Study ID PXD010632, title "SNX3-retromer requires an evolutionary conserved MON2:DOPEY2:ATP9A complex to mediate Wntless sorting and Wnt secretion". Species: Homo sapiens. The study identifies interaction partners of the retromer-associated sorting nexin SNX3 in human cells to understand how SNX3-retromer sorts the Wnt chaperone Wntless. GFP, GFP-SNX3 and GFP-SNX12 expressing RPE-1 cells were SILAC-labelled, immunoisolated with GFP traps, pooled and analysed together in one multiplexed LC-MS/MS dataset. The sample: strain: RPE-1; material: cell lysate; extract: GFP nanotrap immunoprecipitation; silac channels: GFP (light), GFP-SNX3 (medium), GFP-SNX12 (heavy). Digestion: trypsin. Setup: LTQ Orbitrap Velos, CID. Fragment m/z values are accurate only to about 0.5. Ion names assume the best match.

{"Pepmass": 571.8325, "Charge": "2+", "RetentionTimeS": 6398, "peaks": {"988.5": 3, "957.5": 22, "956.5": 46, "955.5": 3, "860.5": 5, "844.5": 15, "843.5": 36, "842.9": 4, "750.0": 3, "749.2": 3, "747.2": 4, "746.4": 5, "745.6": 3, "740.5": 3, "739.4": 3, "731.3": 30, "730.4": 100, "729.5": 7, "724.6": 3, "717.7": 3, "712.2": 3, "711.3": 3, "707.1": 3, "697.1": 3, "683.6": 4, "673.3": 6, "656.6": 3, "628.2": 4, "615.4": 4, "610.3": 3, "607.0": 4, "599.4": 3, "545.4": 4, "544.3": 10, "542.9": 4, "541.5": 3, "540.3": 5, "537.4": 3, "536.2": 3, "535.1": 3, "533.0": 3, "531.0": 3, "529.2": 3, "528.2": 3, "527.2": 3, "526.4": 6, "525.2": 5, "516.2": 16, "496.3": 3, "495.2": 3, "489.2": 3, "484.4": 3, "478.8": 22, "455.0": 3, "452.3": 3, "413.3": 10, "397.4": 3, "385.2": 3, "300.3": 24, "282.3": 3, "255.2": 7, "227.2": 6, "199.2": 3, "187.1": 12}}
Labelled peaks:
b2: 187.1
b3-H2O: 282.3
b3: 300.3
a4: 385.2
b4: 413.3
b5-H2O: 452.3
y8(2+): 478.8
y4-H2O: 526.4
y4: 544.3
y4 M+1: 545.4
b6: 599.4
y6: 730.4
y6 M+1: 731.3
b7: 746.4
y7: 843.5
y7 M+1: 844.5
y8: 956.5
y8 M+1: 957.5
b9: 988.5
Sequences that fit: {"SVLIGEFLEK(+8.01)": "very strong"}
Formula: C47[13C]6H87N9[15N]2O16
Calculated monoisotopic mass: 1141.6474 Da
Explained intensity: 67%
Bonds covered: 6 of 9
Organism: Homo sapiens
Residues the ladder does not order: S1-V2, G5-E6, L8-E9